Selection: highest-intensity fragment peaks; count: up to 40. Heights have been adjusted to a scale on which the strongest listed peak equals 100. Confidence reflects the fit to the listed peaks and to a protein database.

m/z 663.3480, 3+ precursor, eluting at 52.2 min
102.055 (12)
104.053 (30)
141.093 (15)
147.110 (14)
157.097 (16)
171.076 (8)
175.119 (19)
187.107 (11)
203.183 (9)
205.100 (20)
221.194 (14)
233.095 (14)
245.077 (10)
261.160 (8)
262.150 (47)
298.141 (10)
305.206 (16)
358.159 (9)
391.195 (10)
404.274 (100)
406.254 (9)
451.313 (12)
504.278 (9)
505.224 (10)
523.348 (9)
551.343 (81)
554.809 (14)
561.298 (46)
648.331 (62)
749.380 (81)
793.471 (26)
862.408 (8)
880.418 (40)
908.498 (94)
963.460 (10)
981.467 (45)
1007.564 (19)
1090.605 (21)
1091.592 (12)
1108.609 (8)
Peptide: [iTRAQ8plex]-VFIEDVTMTSGIESR (confidence 0.99)
Mods: an iTRAQ 8-plex tag on the N-terminus
Elemental formula: C79[13C]7H142N21[15N]O29S
Theoretical neutral mass: 1987.0239 Da
Precursor mass error: -0.9 ppm
Share of listed intensity explained: 83%
From protein: C-type lectin (C7M84_000901, A0A3R7QW14)
Location: 131-145
Precursor neutral mass: 1987.022 Da
Specificity: one end was not made by the enzyme
Fragment annotation: b1 404.274 | b5 908.498 | b2 551.343 | y7 749.380 | y6 648.331 | y2 262.150 | y5 561.298 | y9 981.467 | y8 880.418 | imm M 104.053 | b4 793.471 | b7-H2O 1090.605 | internal-TM-CO 205.100 | b6 1007.564 | y1 175.119 | internal-TM 233.095 | imm E 102.055 | internal-ED 245.077 | y9-H2O 963.460 | y3 391.195 | internal-IED 358.159 | a2 523.348 | y4 504.278 | b7 1108.609 | internal-FI 261.160 | y8-H2O 862.408

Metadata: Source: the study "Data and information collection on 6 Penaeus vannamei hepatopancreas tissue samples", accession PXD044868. The sample originates from Penaeus vannamei. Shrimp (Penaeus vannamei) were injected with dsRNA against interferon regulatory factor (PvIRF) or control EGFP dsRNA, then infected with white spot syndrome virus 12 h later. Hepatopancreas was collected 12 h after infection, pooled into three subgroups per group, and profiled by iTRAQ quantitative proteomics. Conditions of this sample: material: hepatopancreas; treatment: white spot syndrome virus infection; time: 12 h post infection. Proteolytic enzyme: trypsin. Instrument: Q Exactive HF.